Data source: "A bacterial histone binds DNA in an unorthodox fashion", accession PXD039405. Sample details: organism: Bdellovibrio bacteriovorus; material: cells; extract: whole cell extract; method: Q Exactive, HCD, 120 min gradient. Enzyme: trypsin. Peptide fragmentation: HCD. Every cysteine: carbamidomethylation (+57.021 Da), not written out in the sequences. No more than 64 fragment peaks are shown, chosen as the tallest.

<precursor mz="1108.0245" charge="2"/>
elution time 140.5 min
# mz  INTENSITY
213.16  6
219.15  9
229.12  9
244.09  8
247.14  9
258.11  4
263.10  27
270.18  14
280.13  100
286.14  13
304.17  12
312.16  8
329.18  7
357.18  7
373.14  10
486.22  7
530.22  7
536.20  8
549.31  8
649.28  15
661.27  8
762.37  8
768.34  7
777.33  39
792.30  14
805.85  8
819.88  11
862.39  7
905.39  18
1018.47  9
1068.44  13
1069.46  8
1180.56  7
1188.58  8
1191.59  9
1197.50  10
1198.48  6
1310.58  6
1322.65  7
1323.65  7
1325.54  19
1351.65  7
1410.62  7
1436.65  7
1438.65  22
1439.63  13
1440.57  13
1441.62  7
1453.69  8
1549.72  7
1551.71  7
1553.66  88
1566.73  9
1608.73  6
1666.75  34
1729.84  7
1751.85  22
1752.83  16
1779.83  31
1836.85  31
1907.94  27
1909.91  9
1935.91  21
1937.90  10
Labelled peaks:
280.13 → y2
1553.66 → b13
777.33 → b13++
1666.75 → b14
1779.83 → b15
1836.85 → b16
263.10 → y2-NH3
1907.94 → a17
1438.65 → b12
1751.85 → a15
1935.91 → b17
649.28 → b6
270.18 → LGV internal
286.14 → b3
304.17 → GVF internal
373.14 → DGAE internal
219.15 → VF-CO internal
1018.47 → y9-NH3
247.14 → VF internal
1191.59 → y10
229.12 → b2
1453.69 → y12
762.37 → b7
244.09 → DGA internal
549.31 → y5
357.18 → b4
1323.65 → y11 isotope
1729.84 → y14
329.18 → a4
1436.65 → y12-NH3
530.22 → REED internal
768.34 → b13-H2O++
486.22 → b5
1322.65 → y11
1180.56 → b10
1549.72 → y13-NH3
258.11 → GAE internal
Rank 1: LDGAEYLMMREEDILGVFN [confident]
Precursor error: +0.3 ppm; Bonds covered: 15 of 18; Protein's organism: Bdellovibrio bacteriovorus